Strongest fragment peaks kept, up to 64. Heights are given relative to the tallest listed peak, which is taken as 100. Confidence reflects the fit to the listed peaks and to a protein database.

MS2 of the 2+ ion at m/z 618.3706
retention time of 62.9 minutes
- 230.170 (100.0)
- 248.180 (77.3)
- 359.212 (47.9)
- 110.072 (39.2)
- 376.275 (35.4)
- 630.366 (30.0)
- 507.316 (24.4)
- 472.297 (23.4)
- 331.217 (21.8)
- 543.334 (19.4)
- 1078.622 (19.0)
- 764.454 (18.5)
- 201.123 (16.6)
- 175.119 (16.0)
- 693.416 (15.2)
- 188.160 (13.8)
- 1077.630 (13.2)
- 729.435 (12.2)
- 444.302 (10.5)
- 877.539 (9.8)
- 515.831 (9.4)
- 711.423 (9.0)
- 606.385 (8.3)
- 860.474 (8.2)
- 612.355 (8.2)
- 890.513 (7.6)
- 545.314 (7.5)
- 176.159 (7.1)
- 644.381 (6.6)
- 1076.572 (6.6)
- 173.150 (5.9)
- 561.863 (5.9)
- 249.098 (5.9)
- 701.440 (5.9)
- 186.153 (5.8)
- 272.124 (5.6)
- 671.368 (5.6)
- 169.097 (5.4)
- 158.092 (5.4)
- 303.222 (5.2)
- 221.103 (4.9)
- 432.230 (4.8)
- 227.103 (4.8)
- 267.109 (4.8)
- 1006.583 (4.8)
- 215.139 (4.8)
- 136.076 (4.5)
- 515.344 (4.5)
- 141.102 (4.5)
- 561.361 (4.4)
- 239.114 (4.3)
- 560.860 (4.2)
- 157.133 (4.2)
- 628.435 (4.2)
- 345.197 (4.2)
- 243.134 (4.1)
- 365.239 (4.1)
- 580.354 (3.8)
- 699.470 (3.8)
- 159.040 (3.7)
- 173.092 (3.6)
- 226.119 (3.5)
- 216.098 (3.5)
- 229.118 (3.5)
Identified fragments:
m/z 230.17: whole tag
m/z 331.22: a1
m/z 359.21: b1
m/z 376.28: y1
m/z 444.30: a2
m/z 472.30: b2
m/z 507.32: y2
m/z 515.34: a3
m/z 543.33: b3
m/z 606.39: y3
m/z 612.36: b4-H2O
m/z 630.37: b4
m/z 693.42: y4
m/z 701.44: a5
m/z 711.42: b5-H2O
m/z 729.44: b5
m/z 764.45: y5
m/z 860.47: b6
m/z 877.54: y6
Peptide call: (tmt)-EIASVMK(tmt)
ID confidence: very high, 99%
Molecular formula: C49[13C]8H100N10[15N]2O15S | Monoisotopic mass: 1234.7361 Da | Backbone bonds with an ion: 6 of 6

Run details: Species of origin: Equus caballus. Sample conditions: strain: Thoroughbred; material: gluteus medius muscle; mixed groups: 5 RER-susceptible and 5 control horses in one TMT11 multiplex. Enzymatic digestion was performed using trypsin. Note that the instrument was Q Exactive HF.